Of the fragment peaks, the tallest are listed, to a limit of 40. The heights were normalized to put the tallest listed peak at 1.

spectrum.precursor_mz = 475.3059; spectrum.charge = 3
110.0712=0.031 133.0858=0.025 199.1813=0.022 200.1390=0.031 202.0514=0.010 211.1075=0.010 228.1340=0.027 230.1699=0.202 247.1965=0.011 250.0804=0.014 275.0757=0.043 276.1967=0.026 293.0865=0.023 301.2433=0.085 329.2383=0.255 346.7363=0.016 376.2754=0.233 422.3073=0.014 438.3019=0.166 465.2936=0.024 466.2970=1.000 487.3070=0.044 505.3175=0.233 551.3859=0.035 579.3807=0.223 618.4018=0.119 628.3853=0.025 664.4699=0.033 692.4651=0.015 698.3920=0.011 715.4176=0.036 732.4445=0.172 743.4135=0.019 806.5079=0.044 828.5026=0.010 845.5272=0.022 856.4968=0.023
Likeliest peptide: [TMT6plex]-VHIINLEK[TMT6plex]
Confidence in the match: 99%
Theoretical neutral mass: 1422.8964 Da
Precursor error: -0.4 ppm
Bond coverage: 7 of 7
Neutral mass: 1422.896 Da
Identified fragments:
110.0712=0.031(immonium H) 133.0858=0.025(unassigned) 199.1813=0.022(unassigned) 200.1390=0.031(int. IN-CO) 202.0514=0.010(unassigned) 211.1075=0.010(unassigned) 228.1340=0.027(int. IN) 230.1699=0.202(cleaved tag) 247.1965=0.011(unassigned) 250.0804=0.014(unassigned) 275.0757=0.043(unassigned) 276.1967=0.026(unassigned) 293.0865=0.023(unassigned) 301.2433=0.085(a1) 329.2383=0.255(b1) 346.7363=0.016(b4 2+) 376.2754=0.233(y1) 422.3073=0.014(unassigned) 438.3019=0.166(a2) 465.2936=0.024(unassigned) 466.2970=1.000(b2) 487.3070=0.044(y2-H2O) 505.3175=0.233(y2) 551.3859=0.035(a3) 579.3807=0.223(b3) 618.4018=0.119(y3) 628.3853=0.025(unassigned) 664.4699=0.033(a4) 692.4651=0.015(b4) 698.3920=0.011(unassigned) 715.4176=0.036(y4-NH3) 732.4445=0.172(y4) 743.4135=0.019(unassigned) 806.5079=0.044(b5) 828.5026=0.010(y5-NH3) 845.5272=0.022(y5) 856.4968=0.023(unassigned)

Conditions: Peptides were generated by digestion with trypsin. Data were collected on Orbitrap Fusion Lumos.